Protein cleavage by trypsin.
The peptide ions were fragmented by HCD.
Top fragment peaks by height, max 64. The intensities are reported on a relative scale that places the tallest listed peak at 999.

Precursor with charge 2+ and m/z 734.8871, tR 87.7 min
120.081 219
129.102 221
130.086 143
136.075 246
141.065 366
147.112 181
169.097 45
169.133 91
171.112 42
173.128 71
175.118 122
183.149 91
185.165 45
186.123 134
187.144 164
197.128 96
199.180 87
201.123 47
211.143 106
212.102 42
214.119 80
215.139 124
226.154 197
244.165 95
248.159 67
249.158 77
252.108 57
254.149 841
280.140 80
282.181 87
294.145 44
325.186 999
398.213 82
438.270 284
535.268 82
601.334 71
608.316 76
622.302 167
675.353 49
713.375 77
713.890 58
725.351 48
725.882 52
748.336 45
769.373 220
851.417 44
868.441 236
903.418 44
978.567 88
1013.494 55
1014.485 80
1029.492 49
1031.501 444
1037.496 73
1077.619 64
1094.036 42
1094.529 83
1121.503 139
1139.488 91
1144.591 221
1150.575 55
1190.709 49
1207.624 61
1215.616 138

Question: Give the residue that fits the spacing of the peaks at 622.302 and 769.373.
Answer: The gap equals 147.071 and corresponds to phenylalanine (F), which has a residue mass of 147.068.

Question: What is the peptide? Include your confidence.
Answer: (carb)-PLALYVFSHNHK
Probability: 99%
Also possible: none found

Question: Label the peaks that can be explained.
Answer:
y1: 147.112
y3: 398.213
y4: 535.268
y5: 622.302
y6: 769.373
y7: 868.441
y8: 1031.501
y9: 1144.591
y10: 1215.616
y10²⁺: 608.316
b1: 141.065
b2: 254.149
b3: 325.186
b4: 438.270
b5: 601.334
y1-H2O: 129.102
y1-NH3: 130.086
y7-NH3: 851.417
y8-H2O: 1013.494
y8-NH3: 1014.485
a2: 226.154
precursor-H2O²⁺: 725.882
HN internal: 252.108
immonium F: 120.081
immonium Y: 136.075

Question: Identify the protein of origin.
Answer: Aldehyde dehydrogenase family 3 member A2 (ALDH3A2, P51648), residues 358 to 369.

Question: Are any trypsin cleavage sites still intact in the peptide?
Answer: Zero missed sites.

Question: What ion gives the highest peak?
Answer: The m/z 325.186 peak is b3, meaning the first 3 residues (PLA), charge 1+.

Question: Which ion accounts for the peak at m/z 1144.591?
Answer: The peak at m/z 1144.591 comes from y9, that is, the last 9 residues (LYVFSHNHK), charge 1+.